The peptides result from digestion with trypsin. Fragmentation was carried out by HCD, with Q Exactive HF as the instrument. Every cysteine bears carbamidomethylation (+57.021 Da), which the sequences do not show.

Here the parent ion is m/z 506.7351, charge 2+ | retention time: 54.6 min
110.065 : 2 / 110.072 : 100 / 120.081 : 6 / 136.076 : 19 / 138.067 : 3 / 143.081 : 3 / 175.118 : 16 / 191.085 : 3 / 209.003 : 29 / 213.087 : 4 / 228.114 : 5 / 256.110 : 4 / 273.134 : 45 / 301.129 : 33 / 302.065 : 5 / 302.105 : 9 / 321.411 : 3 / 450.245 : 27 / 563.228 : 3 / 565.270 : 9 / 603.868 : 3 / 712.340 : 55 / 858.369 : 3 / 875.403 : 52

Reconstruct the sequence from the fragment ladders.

For precursor m/z 506.7351 and charge 2+: neutral mass 1011.456 Da.

y series, reading in from the C-terminus, initial value water plus a proton (19.018):
y1 175.118: +156.100 = R
y3 450.245: +275.127 = tentatively F + Q, or K + M(+15.99), order unknown
y4 565.270: +115.025 = D
y5 712.340: +147.070 = F
y6 875.403: +163.063 = Y
Step from the last y ion to MH+: 137.06 = H

b series read N-terminus first; origin at a proton (1.007):
b2 301.129: +300.122 = tentatively H + Y, or N + W, order unknown
b4 563.228: +262.099 = tentatively D + F, or M + M, order unknown
What remains between the final b ion and the whole peptide (MH+, less water)? 431.22 = a stretch of undetermined residues

The steps fix HYFD<275.127>R, where a mass stands for residues that they leave open.

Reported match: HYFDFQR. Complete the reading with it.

FQ accounts for the 275.127 gap (calc. 275.127).
Calculated mass 1011.456 Da; observed 1011.456 Da.

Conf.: secure
Fragment assignments: y1+ = 175.118 | y3+ = 450.245 | y4+ = 565.270 | y5+ = 712.340 | y6+ = 875.403 | b2+ = 301.129 | b4+ = 563.228 | y6-NH3+ = 858.369 | a2+ = 273.134 | H immonium = 110.072 | F immonium = 120.081 | Y immonium = 136.076